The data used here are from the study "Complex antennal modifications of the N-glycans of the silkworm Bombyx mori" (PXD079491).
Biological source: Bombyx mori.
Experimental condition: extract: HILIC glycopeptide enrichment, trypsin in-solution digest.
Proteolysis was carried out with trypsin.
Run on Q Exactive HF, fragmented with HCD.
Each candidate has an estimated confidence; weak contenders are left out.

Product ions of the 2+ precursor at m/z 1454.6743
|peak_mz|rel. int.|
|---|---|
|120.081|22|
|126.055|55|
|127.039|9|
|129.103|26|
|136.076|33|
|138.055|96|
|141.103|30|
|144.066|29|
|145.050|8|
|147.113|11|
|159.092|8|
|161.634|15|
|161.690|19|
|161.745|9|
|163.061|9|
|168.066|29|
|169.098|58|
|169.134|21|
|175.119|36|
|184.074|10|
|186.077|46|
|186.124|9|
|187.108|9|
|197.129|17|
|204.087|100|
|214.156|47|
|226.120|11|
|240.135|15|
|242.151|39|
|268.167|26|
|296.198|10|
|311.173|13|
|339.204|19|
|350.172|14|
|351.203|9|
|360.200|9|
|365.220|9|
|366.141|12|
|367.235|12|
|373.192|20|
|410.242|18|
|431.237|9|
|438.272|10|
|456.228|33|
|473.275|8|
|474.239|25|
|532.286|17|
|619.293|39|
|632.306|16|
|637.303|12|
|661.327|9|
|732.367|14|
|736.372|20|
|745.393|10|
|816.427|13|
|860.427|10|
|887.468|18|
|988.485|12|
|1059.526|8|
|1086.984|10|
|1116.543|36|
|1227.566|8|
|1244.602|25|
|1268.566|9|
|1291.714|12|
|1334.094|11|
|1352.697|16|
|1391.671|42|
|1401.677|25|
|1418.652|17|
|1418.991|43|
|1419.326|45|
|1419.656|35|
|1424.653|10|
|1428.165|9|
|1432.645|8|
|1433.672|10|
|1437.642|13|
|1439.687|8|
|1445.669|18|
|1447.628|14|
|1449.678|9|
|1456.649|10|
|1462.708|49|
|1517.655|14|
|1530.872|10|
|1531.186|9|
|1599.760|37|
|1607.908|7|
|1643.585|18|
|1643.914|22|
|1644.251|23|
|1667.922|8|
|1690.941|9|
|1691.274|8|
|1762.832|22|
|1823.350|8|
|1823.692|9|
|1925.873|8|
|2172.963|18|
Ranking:
1. (+57.02)-AIMTYVSC(+57.02)YYHAFQGAQQAETAANR (70%)
2. something unlisted (30%)
Observed mass: 2907.334 Da
Fragment assignments: 120.081 [imm(F)]; 136.076 [imm(Y)]; 175.119 [y1]; 214.156 [a2]; 242.151 [b2]; 350.172 [internal YVS]; 360.200 [y3]; 373.192 [b3]; 431.237 [y4]; 456.228 [b4-H2O]; 474.239 [b4]; 532.286 [y5]; 619.293 [b5-H2O]; 637.303 [b5]; 661.327 [y6]; 732.367 [y7]; 736.372 [b6]; 860.427 [y8]; 988.485 [y9]; 1059.526 [y10]; 1086.984 [y19^2+]; 1116.543 [y11]; 1227.566 [y12-NH3]; 1244.602 [y12]; 1268.566 [y22^2+]; 1334.094 [y23^2+]; 1391.671 [y13]; 1445.669 [precursor-H2O^2+]; 1462.708 [y14]; 1517.655 [b12]; 1599.760 [y15]; 1762.832 [y16]; 2172.963 [y19]